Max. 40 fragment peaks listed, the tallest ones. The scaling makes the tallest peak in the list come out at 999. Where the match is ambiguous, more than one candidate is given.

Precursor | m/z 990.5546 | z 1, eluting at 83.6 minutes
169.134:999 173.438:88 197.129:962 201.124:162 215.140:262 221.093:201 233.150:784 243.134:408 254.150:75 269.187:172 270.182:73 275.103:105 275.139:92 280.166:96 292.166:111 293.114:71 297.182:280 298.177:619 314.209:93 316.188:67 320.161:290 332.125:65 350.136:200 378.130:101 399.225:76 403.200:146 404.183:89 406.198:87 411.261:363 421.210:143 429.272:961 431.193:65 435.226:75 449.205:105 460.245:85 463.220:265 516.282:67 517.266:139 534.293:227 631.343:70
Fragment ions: 233.150 (y2 +TL); 429.272 (y4 +PV); 243.134 (b2 +LE); 406.198 (b3 +Y); 463.220 (b4 +G); 314.209 (y3-H2O); 411.261 (y4-H2O); 215.140 (a2); 435.226 (a4); 254.150 (internal-GVP); 280.166 (internal-PVT-H2O); 298.177 (internal-PVT); 320.161 (internal-YGV); 332.125 (internal-EYG-H2O); 350.136 (internal-EYG); 449.205 (internal-EYGV)
ID: LEYGVPVTL
Certainty: 99%
Formula: C47H75N9O14
Theoretical neutral mass: 989.5433 Da
Mass error: +4.0 ppm
Matched intensity: 51%
Cleavages seen: 5 of 8
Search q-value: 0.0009
Source protein: 6-phosphogluconate dehydrogenase, decarboxylating (PGD, P52209)
Residues: 272-280
Order taken from the database: L1-E2, P6-V7, T8-L9

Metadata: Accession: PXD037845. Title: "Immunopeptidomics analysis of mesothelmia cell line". The biological source of the sample is Homo sapiens. The experiment did not involve protease digestion of the sample. Instrument used: Orbitrap Fusion.